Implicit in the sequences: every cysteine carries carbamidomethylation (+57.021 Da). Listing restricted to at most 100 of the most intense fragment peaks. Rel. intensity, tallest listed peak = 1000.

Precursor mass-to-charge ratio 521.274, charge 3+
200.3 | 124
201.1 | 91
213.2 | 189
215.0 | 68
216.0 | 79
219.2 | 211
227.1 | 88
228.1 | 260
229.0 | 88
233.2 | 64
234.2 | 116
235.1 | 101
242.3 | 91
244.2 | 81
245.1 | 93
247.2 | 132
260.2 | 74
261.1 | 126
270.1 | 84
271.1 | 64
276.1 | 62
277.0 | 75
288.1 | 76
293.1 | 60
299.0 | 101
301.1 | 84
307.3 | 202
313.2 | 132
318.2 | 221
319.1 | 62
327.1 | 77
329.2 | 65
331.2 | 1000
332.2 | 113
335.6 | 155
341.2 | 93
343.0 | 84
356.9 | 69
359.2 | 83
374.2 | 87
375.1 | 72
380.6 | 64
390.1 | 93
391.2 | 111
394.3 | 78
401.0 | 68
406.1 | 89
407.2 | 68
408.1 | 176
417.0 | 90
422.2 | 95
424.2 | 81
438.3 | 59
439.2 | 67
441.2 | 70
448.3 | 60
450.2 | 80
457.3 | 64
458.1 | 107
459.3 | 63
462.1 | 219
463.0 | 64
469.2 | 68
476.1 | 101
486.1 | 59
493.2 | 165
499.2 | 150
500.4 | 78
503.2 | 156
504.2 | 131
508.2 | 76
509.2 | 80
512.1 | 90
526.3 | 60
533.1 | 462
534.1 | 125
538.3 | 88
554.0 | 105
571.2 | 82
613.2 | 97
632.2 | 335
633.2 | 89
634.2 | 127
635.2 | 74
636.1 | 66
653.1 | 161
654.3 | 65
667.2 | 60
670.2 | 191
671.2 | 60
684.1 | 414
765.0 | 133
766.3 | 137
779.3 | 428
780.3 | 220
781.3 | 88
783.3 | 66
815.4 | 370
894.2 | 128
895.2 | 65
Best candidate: VIDGNNGLFVAMPSK
Assignment confidence: firm
Close rivals: n/a
Modified residues: none; Elemental formula: C69H112N18O21S; Intensity explained: 31%; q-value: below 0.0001; Protein: Putative septation protein SpoVG (spoVG, P28015); Position in protein: 36-50; Residues whose order the peaks leave open: V1-N5, P13-K15
Annotation: 331.2 = y3 | 462.1 = y4 | 533.1 = y5 | 632.2 = y6 | 779.3 = y7 | 390.1 = y7(2+) | 499.2 = b5 | 613.2 = b6 | 670.2 = b7 | 335.6 = b7(2+) | 783.3 = b8 | 216.0 = y2-H2O | 463.0 = y4 M+1 | 534.1 = y5 M+1 | 633.2 = y6 M+1 | 671.2 = b7 M+1 | 780.3 = y7 M+1

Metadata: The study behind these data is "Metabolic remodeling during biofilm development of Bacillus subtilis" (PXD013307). Species sampled: Bacillus subtilis subsp. subtilis NCIB 3610 = ATCC 6051 = DSM 10. Cell pellets lysed in 6 M guanidine HCl with heating, methanol precipitation, reduction/alkylation (TCEP/CAA) in urea, overnight trypsin digestion, Strata-X desalting; peptides analysed by nanoLC-MS/MS on Orbitrap instruments. Recorded for this sample: strain: NCIB 3610; material: pellicle biofilm cells; time: 32 h. Proteins were digested with trypsin. Fragmentation: HCD. Fragments were measured at unit resolution, so match them within 0.5 m/z.